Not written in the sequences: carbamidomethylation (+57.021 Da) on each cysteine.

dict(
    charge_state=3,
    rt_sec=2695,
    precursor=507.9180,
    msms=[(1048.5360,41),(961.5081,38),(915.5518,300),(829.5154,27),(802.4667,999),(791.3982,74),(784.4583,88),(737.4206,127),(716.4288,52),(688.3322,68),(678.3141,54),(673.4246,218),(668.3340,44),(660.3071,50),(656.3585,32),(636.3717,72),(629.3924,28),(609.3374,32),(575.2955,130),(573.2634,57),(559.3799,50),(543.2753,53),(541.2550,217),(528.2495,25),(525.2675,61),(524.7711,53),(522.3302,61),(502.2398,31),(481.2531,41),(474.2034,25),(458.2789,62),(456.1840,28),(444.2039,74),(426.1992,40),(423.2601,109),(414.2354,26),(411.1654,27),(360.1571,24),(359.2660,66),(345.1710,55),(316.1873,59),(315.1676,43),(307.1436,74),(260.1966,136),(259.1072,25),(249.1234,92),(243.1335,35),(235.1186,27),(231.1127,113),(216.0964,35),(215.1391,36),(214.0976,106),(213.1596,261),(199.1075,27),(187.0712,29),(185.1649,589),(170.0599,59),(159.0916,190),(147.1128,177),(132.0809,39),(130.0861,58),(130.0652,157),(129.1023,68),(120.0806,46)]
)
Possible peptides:
  WWTSGILHPHCK	confident
Modified residues: only the fixed ones | Monoisotopic mass: 1520.7347 Da | Error: -1.7 ppm | Explained intensity: 23% | Bonds covered: 10 of 11 | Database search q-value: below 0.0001 | Protein match: Acyl-Coenzyme A dehydrogenase family, member 12 (Acad12, D3Z7X0) | Residues: 316-327 | Protein's organism: Mus musculus
Fragment annotation: y1-18 = 129.1023, y1-17 = 130.0861, y1 = 147.1128, imm. W = 159.0916, y2 = 307.1436, a2 = 345.1710, y3 = 444.2039, y8(2+) = 481.2531, parent-17(3+) = 502.2398, y9(2+) = 524.7711, y4 = 541.2550, y10(2+) = 575.2955, y11(2+) = 668.3340, y5 = 678.3141, y6 = 791.3982, y8 = 961.5081, y9 = 1048.5360
Likely interfering peptide: VLENSLVLK [z=2] - b2 = 213.1596, y2 = 260.1966, y3 = 359.2660, b5 = 543.2753, y5 = 559.3799, b6 = 656.3585, y6 = 673.4246, y7 = 802.4667, y8 = 915.5518

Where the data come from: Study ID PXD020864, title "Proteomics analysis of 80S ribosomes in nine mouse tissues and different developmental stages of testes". The sample is from Mus musculus. The sample was digested using trypsin. Instrument = Orbitrap Fusion Lumos; fragmentation = HCD.